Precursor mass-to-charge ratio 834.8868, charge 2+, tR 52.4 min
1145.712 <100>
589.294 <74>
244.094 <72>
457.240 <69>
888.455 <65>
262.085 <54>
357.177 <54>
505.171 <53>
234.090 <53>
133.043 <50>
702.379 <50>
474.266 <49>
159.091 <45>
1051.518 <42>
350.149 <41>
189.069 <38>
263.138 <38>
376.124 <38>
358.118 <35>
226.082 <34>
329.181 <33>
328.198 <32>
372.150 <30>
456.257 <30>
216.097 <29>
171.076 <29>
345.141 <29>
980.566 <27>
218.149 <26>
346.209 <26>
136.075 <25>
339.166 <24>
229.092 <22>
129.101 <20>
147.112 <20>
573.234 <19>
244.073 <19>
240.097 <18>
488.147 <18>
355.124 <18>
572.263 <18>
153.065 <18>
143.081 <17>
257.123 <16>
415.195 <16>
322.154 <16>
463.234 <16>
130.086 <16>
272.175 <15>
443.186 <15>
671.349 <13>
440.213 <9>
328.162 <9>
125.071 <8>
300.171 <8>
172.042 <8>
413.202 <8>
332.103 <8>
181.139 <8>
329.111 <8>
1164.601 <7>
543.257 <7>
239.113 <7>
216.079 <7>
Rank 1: C[Carbamidomethyl]TNELYWLDQQAK, 99%
Theoretical neutral mass: 1667.7614 Da
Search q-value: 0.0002
From protein: Periplakin (PPL, O60437)
Position in protein: 222-234
Residues whose order the peaks leave open: C1-T2
Identified fragments:
1145.712 <100> <?>
589.294 <74> <y5>
244.094 <72> <int NE>
457.240 <69> <y4-NH3>
888.455 <65> <y7>
262.085 <54> <b2>
357.177 <54> <int NEL>
505.171 <53> <b4>
234.090 <53> <a2>
133.043 <50> <a1>
702.379 <50> <y6>
474.266 <49> <y4>
159.091 <45> <immonium W>
1051.518 <42> <y8>
350.149 <41> <int YW>
189.069 <38> <?>
263.138 <38> <?>
376.124 <38> <b3>
358.118 <35> <b3-H2O>
226.082 <34> <int NE-H2O>
329.181 <33> <y3-NH3>
328.198 <32> <y3-H2O>
372.150 <30> <int DQQ>
456.257 <30> <y4-H2O>
216.097 <29> <int TN>
171.076 <29> <?>
345.141 <29> <int TNE>
980.566 <27> <?>
218.149 <26> <y2>
346.209 <26> <y3>
136.075 <25> <immonium Y>
339.166 <24> <int NEL-H2O>
229.092 <22> <?>
129.101 <20> <y1-H2O>
147.112 <20> <y1>
573.234 <19> <?>
244.073 <19> <b2-H2O>
240.097 <18> <?>
488.147 <18> <b4-NH3>
355.124 <18> <?>
572.263 <18> <y5-NH3>
153.065 <18> <?>
143.081 <17> <?>
257.123 <16> <int QQ>
415.195 <16> <int WLD>
322.154 <16> <int YW-CO>
463.234 <16> <int LYW>
130.086 <16> <y1-NH3>
272.175 <15> <int WL-CO>
443.186 <15> <int DQQA>
671.349 <13> <?>
440.213 <9> <?>
328.162 <9> <int QQA>
125.071 <8> <?>
300.171 <8> <int WL>
172.042 <8> <?>
413.202 <8> <?>
332.103 <8> <?>
181.139 <8> <?>
329.111 <8> <?>
1164.601 <7> <y9>
543.257 <7> <int WLDQ>
239.113 <7> <?>
216.079 <7> <?>

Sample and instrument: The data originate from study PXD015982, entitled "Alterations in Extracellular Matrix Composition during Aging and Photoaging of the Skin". Sample from Homo sapiens. The peptides result from digestion with trypsin. Measurements were performed with LTQ Orbitrap Velos as the instrument.